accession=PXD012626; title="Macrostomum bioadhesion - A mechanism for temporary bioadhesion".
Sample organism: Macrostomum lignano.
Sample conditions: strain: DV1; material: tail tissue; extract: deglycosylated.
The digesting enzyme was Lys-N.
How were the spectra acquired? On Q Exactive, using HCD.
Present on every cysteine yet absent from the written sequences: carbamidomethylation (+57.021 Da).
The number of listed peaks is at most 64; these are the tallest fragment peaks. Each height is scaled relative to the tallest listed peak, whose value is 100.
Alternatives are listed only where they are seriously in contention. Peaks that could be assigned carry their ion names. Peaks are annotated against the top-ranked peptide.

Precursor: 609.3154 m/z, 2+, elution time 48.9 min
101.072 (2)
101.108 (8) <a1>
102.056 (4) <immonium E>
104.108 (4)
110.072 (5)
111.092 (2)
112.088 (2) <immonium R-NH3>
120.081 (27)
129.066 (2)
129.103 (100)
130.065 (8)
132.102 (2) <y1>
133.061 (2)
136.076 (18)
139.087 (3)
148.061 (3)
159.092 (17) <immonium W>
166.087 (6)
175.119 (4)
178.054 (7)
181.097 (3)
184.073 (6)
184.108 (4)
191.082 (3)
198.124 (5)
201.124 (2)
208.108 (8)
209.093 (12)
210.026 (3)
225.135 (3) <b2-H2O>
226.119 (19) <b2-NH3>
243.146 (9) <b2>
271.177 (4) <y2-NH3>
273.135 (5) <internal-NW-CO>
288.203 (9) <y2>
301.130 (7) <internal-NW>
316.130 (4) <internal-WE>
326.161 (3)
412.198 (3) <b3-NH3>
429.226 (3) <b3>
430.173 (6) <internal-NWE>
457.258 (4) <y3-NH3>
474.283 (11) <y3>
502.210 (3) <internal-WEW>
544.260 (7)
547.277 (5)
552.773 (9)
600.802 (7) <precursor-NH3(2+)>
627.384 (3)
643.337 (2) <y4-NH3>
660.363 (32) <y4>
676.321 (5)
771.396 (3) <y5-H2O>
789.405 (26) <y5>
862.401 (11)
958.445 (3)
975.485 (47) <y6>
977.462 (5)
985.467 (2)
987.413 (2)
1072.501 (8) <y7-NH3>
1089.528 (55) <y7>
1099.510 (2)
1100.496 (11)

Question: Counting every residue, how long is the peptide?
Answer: It contains 8 residues.

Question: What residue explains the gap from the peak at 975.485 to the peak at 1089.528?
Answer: Gap: 114.043 | Match: asparagine (N) | Residue mass: 114.043

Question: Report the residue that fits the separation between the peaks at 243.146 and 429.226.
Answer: The spacing of 186.080 matches tryptophan (W), whose residue mass is 186.079.

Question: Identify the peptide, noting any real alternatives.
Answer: KNWEWWRL, probability 0.99

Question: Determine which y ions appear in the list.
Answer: y1, y2, y3, y4, y5, y6 and y7.

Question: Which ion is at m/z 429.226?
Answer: At m/z 429.226: b3, corresponding to the first 3 residues (KNW), charge 1+.